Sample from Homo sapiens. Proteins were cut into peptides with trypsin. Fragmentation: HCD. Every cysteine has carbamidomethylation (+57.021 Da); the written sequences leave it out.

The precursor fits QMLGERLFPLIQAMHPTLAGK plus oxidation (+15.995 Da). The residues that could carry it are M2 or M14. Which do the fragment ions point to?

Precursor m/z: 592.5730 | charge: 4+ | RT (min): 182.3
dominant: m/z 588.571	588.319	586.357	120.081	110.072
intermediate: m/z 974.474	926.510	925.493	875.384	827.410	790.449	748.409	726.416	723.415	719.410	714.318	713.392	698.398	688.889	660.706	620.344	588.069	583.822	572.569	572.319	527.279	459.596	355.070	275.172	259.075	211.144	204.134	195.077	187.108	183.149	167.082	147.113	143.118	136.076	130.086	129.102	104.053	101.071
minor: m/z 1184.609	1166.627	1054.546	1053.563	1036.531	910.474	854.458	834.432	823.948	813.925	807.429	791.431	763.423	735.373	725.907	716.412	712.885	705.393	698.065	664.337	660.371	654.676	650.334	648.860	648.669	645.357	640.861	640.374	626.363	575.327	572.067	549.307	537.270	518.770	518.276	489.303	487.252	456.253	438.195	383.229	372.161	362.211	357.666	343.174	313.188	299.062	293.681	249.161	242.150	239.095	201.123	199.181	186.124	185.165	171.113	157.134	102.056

y13+++ at 459.596, y13++ at 688.889 and y9 at 925.493 can be matched with the modification on M2, but not with it on M14. Localized to M2: QM(ox)LGERLFPLIQAMHPTLAGK.

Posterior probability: 0.99
Peak identities: 101.071: a1 | 102.056: imm. E | 104.053: imm. M | 110.072: imm. H | 120.081: imm. F | 129.102: y1-H2O | 130.086: y1-NH3 | 143.118: internal LG-CO | 147.113: y1 | 171.113: internal LG | 183.149: internal PL-CO | 186.124: y2-H2O | 187.108: y2-NH3 | 204.134: y2 | 211.144: internal PL | 242.150: internal IQ | 259.075: b2-NH3 | 275.172: y3 | 293.681: y6++ | 313.188: internal IQA | 343.174: internal GER | 357.666: b6-NH3++ | 362.211: y7++ | 372.161: b3-NH3 | 383.229: internal PTLA | 456.253: internal LGER | 459.596: y13+++ | 487.252: b8-H2O++ | 489.303: y5 | 518.276: y10-H2O++ | 518.770: y10-NH3++ | 527.279: y10++ | 583.822: y11++ | 586.357: y6 | 588.069: precursor-H2O++++ | 588.319: precursor-NH3++++ | 588.571: precursor-NH3++++ isotope | 648.860: b11-H2O++ | 660.371: y18+++ | 660.706: y18+++ isotope | 688.889: y13++ | 698.065: y19+++ | 698.398: y19+++ isotope | 712.885: b12-H2O++ | 713.392: b12-H2O++ isotope | 714.318: b6-NH3 | 723.415: y7 | 748.409: b13-H2O++ | 813.925: b14-H2O++ | 827.410: b7-NH3 | 854.458: y8 | 925.493: y9 | 974.474: b8-NH3 | 1036.531: y10-NH3 | 1166.627: y11 | 1184.609: b10-NH3